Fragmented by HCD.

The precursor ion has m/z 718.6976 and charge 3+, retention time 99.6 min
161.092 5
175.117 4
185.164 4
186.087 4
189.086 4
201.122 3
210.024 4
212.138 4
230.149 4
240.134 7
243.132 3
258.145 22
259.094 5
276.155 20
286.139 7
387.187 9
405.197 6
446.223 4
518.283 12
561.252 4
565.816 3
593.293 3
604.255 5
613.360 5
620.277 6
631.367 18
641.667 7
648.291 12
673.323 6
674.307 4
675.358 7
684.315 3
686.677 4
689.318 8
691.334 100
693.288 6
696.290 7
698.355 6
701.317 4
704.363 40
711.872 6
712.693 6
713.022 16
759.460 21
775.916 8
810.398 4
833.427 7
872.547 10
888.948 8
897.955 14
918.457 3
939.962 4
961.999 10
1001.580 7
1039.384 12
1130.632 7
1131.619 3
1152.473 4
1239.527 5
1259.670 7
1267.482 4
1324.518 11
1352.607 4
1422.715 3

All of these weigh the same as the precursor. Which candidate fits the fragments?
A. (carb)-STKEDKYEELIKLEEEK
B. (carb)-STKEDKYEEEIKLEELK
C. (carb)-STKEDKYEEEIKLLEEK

Option C.

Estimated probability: 0.99
Marked peaks:
* 212.138 = internal TK-18
* 230.149 = internal TK
* 243.132 = internal EI
* 258.145 = y(2)-18
* 259.094 = internal EE
* 276.155 = y(2)
* 387.187 = y(3)-18
* 405.197 = y(3)
* 518.283 = y(4)
* 565.816 = y(9)(2+)
* 604.255 = b(5)
* 613.360 = y(5)-18
* 631.367 = y(5)
* 641.667 = y(15)(3+)
* 689.318 = b(11)-18(2+)
* 711.872 = y(11)(2+)
* 712.693 = prec-18(3+)
* 713.022 = prec-17(3+)
* 759.460 = y(6)
* 775.916 = y(12)(2+)
* 810.398 = b(13)-17(2+)
* 833.427 = y(13)(2+)
* 872.547 = y(7)
* 888.948 = y(14)-18(2+)
* 897.955 = y(14)(2+)
* 939.962 = b(15)(2+)
* 961.999 = y(15)(2+)
* 1001.580 = y(8)
* 1130.632 = y(9)
* 1259.670 = y(10)
* 1422.715 = y(11)